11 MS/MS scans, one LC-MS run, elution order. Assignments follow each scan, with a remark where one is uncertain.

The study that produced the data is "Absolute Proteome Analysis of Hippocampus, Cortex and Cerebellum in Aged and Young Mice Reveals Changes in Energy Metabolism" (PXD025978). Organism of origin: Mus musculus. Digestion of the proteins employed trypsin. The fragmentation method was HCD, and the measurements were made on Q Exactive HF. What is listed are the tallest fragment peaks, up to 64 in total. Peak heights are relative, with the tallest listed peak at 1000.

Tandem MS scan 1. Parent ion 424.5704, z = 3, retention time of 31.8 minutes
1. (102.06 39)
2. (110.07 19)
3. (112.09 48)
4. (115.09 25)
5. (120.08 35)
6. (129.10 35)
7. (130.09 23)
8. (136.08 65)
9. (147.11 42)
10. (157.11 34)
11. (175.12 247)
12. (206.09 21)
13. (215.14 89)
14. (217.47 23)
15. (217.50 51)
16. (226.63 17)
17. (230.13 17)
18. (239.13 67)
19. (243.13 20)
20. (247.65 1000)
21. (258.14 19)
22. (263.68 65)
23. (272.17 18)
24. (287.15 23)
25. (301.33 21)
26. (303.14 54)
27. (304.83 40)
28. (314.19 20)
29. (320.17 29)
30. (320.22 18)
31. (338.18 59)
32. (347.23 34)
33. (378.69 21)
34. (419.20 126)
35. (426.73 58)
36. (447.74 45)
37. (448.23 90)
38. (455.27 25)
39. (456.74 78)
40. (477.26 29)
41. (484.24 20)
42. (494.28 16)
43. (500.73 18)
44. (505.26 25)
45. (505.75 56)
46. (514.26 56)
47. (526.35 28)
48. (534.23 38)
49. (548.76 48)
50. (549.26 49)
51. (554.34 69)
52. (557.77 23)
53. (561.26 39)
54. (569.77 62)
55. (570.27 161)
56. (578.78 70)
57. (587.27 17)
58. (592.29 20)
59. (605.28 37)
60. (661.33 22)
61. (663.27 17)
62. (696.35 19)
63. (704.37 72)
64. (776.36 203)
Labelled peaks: 102.06: Imm-E; 112.09: Imm-R-NH3; 129.10: y1-H2O+; 130.09: y1-NH3+; 147.11: y1+; 258.14: y2-H2O+; 303.14: y5++; 455.27: b4+; 526.35: a5+; 554.34: b5+; 587.27: y5-H2O+; 605.28: y5+
Ranking:
  AVRQVIEEAEK - fairly high, 90%
Elemental formula: C54H94N16O19
Protein: Diacylglycerol kinase eta (Dgkh, D3YXJ0)

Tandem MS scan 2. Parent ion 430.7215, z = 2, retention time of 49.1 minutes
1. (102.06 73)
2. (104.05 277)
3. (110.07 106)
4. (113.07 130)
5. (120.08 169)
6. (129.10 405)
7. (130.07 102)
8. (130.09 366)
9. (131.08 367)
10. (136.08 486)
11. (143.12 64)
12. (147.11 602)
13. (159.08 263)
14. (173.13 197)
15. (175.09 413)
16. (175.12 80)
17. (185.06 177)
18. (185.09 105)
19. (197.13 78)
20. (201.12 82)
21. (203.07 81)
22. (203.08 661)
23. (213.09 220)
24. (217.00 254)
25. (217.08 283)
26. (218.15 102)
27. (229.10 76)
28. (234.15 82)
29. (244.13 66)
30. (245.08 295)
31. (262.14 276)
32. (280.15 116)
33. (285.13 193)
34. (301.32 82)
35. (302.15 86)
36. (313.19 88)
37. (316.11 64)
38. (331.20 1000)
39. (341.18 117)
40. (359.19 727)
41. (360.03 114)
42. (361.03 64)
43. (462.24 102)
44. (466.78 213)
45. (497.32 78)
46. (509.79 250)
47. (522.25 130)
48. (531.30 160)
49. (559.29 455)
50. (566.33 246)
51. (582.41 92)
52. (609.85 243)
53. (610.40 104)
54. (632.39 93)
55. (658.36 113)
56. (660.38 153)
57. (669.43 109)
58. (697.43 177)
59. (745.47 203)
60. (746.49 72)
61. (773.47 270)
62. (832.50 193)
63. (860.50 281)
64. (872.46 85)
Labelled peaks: 104.05: Imm-M; 129.10: y1-H2O+; 130.09: y1-NH3+; 147.11: y1+; 175.09: a2+; 203.08: b2+; 234.15: y2+; 280.15: y5++; 302.15: b3+; 313.19: y3-H2O+; 331.20: y3+; 462.24: y4+; 559.29: y5+; 658.36: y6+
Ranking:
  MAVPMPSK - high, 99%
Elemental formula: C37H65N9O10S2
Protein: Disco interacting protein 2 homolog C (Dip2c, E9PWR4)

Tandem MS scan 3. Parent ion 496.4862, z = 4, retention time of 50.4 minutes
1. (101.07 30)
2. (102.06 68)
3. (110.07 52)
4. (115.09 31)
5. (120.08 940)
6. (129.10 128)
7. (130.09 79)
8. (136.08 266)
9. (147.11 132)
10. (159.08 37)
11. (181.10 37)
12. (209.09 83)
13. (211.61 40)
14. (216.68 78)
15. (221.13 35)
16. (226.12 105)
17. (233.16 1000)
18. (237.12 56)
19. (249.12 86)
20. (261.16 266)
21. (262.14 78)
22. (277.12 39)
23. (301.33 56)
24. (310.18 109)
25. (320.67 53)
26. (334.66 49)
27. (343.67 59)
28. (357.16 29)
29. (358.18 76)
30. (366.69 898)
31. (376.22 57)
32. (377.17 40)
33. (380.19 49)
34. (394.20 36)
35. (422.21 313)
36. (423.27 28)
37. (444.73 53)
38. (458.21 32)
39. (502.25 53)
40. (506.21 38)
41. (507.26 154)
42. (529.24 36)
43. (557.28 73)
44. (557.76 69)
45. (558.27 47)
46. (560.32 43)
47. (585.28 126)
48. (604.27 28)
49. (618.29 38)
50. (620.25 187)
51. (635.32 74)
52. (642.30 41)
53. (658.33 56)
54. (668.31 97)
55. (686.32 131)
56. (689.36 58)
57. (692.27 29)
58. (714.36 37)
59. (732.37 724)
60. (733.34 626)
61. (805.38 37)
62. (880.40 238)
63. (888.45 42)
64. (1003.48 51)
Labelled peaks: 101.07: Imm-Q; 102.06: a1+; 110.07: Imm-H; 120.08: Imm-F; 129.10: y1-H2O+; 130.09: y1-NH3+; 136.08: Imm-Y; 147.11: y1+; 209.09: b2-H2O+; 211.61: b4-H2O++; 310.18: y2+; 343.67: b6-H2O++; 380.19: internal-EHI; 422.21: b4-H2O+; 444.73: y7++; 502.25: y8++; 557.76: y9-H2O++; 560.32: y4+; 585.28: b5-H2O+; 686.32: b6-H2O+; 689.36: y5+; 888.45: y7+; 1003.48: y8+
Ranking:
  EPGRYTFEDAQEHIYK - fairly high, 90%
Elemental formula: C89H127N23O29
Protein: Regulator of G-protein signaling 7 (Rgs7, O54829)

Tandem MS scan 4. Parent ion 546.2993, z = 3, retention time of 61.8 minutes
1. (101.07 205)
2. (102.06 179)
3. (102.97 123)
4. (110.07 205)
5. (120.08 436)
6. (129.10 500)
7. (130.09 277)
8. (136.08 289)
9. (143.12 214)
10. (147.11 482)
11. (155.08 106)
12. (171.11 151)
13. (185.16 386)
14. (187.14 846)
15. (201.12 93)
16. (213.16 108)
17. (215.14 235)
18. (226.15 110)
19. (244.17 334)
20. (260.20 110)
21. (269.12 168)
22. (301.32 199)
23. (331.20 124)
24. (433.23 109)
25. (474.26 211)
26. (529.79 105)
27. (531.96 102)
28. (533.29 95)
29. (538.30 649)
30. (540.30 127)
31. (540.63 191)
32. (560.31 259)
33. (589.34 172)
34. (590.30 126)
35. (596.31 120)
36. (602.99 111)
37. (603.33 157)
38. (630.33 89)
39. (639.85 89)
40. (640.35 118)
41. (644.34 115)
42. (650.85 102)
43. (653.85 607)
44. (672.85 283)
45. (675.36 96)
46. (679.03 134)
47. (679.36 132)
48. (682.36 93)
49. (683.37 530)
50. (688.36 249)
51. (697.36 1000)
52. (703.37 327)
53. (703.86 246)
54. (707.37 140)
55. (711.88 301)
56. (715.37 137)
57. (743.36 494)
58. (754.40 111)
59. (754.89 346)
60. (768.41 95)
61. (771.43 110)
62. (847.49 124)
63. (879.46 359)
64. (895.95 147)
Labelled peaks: 102.06: Imm-E; 120.08: Imm-F; 129.10: y1-H2O+; 130.09: y1-NH3+; 147.11: y1+; 187.14: a2+; 215.14: b2+; 226.15: y2-H2O+; 244.17: y2+; 331.20: y3+; 540.30: parent-H2O+++; 540.63: parent-H2O+++ isotope; 630.33: b5-NH3+; 653.85: b10++; 688.36: b11-H2O++; 697.36: b11++; 711.88: y11++; 768.41: y12++
Ranking:
  TIFERIRNFESPK - high, 99%
Elemental formula: C74H117N21O21
Protein: Glucose 1,6-bisphosphate synthase (Pgm2l1, Q8CAA7)

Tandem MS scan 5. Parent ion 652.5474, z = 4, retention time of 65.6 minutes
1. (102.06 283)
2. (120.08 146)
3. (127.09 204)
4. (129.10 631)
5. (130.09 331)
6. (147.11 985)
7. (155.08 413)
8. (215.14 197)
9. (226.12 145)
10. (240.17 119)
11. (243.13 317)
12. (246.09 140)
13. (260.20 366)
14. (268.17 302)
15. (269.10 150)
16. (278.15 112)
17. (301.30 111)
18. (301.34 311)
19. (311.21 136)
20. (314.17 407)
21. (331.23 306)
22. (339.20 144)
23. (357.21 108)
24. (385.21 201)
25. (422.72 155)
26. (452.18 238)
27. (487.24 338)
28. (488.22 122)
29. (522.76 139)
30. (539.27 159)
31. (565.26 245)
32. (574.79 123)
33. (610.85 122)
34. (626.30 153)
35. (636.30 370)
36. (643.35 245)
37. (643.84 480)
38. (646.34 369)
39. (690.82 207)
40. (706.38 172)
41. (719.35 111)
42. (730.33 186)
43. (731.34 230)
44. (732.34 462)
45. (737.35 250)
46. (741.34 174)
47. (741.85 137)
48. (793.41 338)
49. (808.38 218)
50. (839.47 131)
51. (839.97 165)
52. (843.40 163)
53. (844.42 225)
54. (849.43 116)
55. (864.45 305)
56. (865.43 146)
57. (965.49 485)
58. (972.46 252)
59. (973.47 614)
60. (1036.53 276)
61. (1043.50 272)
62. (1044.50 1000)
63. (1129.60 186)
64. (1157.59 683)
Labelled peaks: 102.06: Imm-E; 129.10: y1-H2O+; 130.09: y1-NH3+; 147.11: y1+; 357.21: internal-ATAI; 452.18: y4+; 539.27: b9++; 565.26: y5+; 574.79: b10++; 626.30: b11++; 636.30: y6+; 690.82: b12++; 719.35: y7-H2O+; 732.34: b13-H2O++; 737.35: y7+; 741.34: b13++; 808.38: y8+; 849.43: b7+
Ranking:
  DNNLVRHLDACETM[Oxidation]GNATAICSDK - high, 99%
Elemental formula: C103H171N33O40S3
Likely interfering peptide: RDLSEELEALK/2 at m/z 651.85, with 260.20: y2+; 331.23: y3+; 730.33: b6+; 972.46: b8+; 1043.50: b9+

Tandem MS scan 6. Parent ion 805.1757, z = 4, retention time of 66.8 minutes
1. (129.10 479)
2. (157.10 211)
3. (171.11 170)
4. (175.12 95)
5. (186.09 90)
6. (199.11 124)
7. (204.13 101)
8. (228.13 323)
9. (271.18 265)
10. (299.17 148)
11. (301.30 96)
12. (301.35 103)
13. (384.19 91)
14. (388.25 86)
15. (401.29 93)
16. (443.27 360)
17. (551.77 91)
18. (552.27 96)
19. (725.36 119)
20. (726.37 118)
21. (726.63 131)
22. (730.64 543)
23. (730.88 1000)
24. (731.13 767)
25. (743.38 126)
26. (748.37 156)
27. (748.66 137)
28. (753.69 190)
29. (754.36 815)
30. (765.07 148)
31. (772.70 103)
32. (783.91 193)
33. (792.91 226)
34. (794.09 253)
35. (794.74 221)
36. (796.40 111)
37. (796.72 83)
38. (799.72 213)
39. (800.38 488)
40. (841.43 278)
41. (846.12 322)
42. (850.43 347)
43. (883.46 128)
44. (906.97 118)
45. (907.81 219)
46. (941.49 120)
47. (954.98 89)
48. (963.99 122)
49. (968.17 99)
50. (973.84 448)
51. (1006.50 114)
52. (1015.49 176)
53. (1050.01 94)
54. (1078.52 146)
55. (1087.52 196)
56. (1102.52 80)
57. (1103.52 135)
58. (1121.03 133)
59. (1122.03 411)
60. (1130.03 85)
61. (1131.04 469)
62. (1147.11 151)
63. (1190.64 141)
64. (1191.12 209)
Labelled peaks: 129.10: y1-H2O+; 171.11: b2+; 204.13: y2+; 228.13: b3+; 271.18: a4+; 299.17: b4+; 388.25: y4+; 765.07: y21+++; 794.09: y22+++; 846.12: y24+++; 907.81: y26+++; 941.49: y27+++; 973.84: y28+++; 1147.11: y21++; 1190.64: y22++
Ranking:
  LGGAPTGQGVSPSPSAILERRDVKPDEDLAGK - fairly high, 90%
Elemental formula: C137H229N41O48
Protein: SRC kinase signaling inhibitor 1 (Srcin1, Q9QWI6)

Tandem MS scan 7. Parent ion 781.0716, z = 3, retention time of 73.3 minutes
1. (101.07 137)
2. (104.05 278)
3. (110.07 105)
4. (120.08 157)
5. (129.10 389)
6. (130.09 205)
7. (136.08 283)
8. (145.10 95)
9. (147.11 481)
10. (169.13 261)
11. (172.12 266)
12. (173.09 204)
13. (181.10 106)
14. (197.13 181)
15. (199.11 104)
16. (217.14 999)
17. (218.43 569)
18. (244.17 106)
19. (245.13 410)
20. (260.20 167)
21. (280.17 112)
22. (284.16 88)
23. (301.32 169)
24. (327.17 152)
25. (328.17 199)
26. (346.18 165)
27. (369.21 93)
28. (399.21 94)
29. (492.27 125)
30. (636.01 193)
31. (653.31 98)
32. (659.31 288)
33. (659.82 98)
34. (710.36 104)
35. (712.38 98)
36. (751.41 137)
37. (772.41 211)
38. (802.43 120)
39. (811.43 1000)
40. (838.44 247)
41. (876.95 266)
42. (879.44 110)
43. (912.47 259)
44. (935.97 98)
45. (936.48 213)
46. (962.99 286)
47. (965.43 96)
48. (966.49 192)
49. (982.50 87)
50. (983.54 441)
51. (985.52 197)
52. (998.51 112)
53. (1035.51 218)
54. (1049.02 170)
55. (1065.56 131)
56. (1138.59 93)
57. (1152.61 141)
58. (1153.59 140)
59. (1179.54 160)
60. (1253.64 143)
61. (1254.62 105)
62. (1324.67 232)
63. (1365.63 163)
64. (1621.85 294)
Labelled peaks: 101.07: Imm-Q; 104.05: Imm-M; 129.10: y1-H2O+; 130.09: y1-NH3+; 136.08: Imm-Y; 145.10: internal-TA-CO; 147.11: y1+; 173.09: internal-TA; 181.10: internal-PT-H2O; 199.11: internal-PT; 217.14: a2+; 245.13: b2+; 328.17: b3-H2O+; 346.18: b3+; 369.21: internal-PTVA; 399.21: b4-H2O+; 712.38: y13++; 751.41: y6+; 802.43: y15-H2O++; 811.43: y15++; 838.44: y7+; 876.95: y16++; 912.47: y17++; 962.99: y18++; 966.49: y8+; 998.51: y19++; 1049.02: y20++; 1065.56: y9+; 1152.61: y10+; 1253.64: y11+; 1324.67: y12+; 1621.85: y15+
Ranking:
  MLTATAMPTVATSVQSPYRSTK - high, 99%
Elemental formula: C100H169N27O33S2
Protein: Ubiquitin carboxyl-terminal hydrolase 24 (Usp24, B1AY13)

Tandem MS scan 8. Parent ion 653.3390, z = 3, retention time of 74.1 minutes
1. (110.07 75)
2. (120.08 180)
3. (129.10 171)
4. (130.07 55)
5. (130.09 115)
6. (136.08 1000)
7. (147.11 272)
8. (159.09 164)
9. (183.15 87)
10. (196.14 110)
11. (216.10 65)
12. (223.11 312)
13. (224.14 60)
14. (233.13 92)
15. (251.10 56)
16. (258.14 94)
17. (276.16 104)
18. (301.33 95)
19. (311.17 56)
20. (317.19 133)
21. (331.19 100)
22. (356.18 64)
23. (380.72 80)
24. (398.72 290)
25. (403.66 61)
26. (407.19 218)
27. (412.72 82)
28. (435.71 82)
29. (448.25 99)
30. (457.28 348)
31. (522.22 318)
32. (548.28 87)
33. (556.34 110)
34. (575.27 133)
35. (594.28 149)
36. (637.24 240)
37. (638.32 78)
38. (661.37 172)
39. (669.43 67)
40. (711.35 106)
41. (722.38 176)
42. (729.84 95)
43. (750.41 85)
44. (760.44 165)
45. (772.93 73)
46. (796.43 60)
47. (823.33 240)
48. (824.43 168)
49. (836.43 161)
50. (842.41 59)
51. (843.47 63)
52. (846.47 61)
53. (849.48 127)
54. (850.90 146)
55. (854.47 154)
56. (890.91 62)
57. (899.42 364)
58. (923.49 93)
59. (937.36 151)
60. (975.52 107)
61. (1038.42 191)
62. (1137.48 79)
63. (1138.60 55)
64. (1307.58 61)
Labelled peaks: 110.07: Imm-H; 120.08: Imm-F; 129.10: y1-H2O+; 130.09: y1-NH3+; 147.11: y1+; 407.19: b3-H2O+; 435.71: b8++; 836.43: y16-H2O++; 846.47: y8+; 975.52: y9+
Ranking:
  HMRVM[Oxidation]AGALEGDLFIGPK - very low, 35%
  HM[Oxidation]RVMAGALEGDLFIGPK - very low, 25%
These differ only in where the modification sits.
Likely interfering peptide: YPIEHGIITNWDDMEK/3 at m/z 654.31, with 276.16: y2+; 522.22: y4+; 823.33: y6+; 923.49: b8+; 1038.42: y8+; 1138.60: b10+

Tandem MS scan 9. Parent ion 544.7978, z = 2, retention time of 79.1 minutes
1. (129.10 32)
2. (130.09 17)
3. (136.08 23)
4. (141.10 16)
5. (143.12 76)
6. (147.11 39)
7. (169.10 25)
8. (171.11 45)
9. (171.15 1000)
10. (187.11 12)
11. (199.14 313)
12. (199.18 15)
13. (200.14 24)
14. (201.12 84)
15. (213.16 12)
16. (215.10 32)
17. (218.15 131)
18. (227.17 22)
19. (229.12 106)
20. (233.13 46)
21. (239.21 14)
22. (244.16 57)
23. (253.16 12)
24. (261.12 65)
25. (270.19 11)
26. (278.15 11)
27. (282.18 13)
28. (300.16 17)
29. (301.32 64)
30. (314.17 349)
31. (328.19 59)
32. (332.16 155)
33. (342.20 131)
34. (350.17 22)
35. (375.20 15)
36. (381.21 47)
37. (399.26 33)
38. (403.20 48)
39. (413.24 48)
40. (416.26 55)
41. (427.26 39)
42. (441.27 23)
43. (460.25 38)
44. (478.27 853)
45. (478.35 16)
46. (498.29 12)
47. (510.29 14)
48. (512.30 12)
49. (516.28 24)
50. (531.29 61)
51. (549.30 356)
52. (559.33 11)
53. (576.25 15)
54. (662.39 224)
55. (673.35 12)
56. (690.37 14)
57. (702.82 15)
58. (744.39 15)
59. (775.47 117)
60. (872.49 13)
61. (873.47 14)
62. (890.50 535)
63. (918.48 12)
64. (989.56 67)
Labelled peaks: 129.10: y1-H2O+; 130.09: y1-NH3+; 143.12: a2+; 147.11: y1+; 171.11: b2+; 244.16: y2+; 300.16: b3+; 381.21: b4-H2O+; 559.33: y5+; 690.37: y6+; 918.48: y8+
Ranking:
  AVEVMCIVPK - fairly high, 90%
Elemental formula: C48H85N11O13S2
Protein: Triple functional domain protein (Trio, Q0KL02)
Likely interfering peptide: VVDLLAPYAK/2 at m/z 544.82, with 199.14: b2+; 218.15: y2+; 314.17: b3+; 427.26: b4+; 478.27: y4+; 549.30: y5+; 662.39: y6+; 775.47: y7+; 890.50: y8+; 989.56: y9+

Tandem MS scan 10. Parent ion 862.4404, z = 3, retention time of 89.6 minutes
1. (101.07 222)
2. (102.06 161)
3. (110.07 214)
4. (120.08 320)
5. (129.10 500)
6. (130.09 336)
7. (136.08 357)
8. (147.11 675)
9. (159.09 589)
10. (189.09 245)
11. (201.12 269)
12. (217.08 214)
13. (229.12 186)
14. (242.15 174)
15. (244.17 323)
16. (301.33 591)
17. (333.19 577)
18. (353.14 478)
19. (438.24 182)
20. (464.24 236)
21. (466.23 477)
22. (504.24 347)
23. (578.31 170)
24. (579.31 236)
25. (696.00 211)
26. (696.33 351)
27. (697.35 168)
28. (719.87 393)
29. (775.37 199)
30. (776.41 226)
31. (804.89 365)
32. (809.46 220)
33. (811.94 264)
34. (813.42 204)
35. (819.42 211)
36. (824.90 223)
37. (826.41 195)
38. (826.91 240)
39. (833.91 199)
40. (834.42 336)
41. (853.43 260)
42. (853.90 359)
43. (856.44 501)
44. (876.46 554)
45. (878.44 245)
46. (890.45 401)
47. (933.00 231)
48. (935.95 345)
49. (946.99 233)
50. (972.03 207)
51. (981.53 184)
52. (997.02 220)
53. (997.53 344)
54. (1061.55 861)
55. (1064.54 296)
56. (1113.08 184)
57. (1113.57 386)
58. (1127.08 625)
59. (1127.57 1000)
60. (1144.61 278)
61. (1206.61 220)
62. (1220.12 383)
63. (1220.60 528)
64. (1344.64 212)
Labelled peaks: 101.07: Imm-Q; 102.06: a1+; 129.10: y1-H2O+; 130.09: y1-NH3+; 147.11: y1+; 159.09: Imm-W; 333.19: y2+; 464.24: y3+; 578.31: b11++; 719.87: b14++; 776.41: b15++; 811.94: b16++; 834.42: y6+; 856.44: parent-H2O+++; 876.46: b17++; 933.00: b18++; 997.02: b19++; 997.53: b19++ isotope; 1061.55: b20++; 1127.08: b21++; 1220.12: b22++
Ranking:
  ERQRTLGTAAAGPELAELQEMWK - fairly high, 90%
Elemental formula: C111H181N33O36S
Protein: Spectrin beta chain (Sptbn2, Q68FG2)

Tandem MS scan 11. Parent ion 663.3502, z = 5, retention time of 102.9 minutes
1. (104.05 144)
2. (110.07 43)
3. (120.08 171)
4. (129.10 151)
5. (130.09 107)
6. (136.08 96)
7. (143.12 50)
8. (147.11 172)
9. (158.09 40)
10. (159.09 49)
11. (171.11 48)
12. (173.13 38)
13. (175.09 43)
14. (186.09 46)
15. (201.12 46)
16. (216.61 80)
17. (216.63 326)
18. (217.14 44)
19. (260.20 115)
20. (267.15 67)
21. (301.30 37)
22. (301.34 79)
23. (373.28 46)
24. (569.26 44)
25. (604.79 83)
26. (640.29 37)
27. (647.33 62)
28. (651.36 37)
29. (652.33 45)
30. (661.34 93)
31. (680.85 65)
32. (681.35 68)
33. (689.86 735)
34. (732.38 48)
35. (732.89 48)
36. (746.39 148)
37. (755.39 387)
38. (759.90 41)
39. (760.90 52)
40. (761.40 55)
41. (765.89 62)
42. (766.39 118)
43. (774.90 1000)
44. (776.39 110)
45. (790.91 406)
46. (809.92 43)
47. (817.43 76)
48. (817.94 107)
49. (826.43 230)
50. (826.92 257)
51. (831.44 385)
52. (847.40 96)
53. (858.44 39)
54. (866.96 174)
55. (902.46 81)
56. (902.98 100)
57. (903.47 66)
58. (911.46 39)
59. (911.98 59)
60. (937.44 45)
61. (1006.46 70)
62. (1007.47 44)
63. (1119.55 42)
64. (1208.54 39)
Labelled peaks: 104.05: Imm-M; 110.07: Imm-H; 129.10: y1-H2O+; 130.09: y1-NH3+; 136.08: Imm-Y; 143.12: internal-LG-CO; 147.11: y1+; 158.09: a2+; 171.11: internal-LG; 173.13: internal-SL-CO; 186.09: b2+; 201.12: internal-SL; 260.20: y2+; 373.28: y3+; 604.79: b12++; 652.33: b13-H2O++; 746.39: b15++; 755.39: y13++; 765.89: b16-H2O++; 774.90: b16++; 790.91: y14++; 826.43: y15++; 826.92: y15++ isotope; 831.44: b17++; 858.44: b18-NH3++; 866.96: b18++
Ranking:
  NASNDIVRHGGSLGLGLAAMGTARQDVYDLLK - fairly high, 90%
Elemental formula: C141H234N44O46S
Protein: 26S proteasome non-ATPase regulatory subunit 1 (Psmd1, Q3TXS7)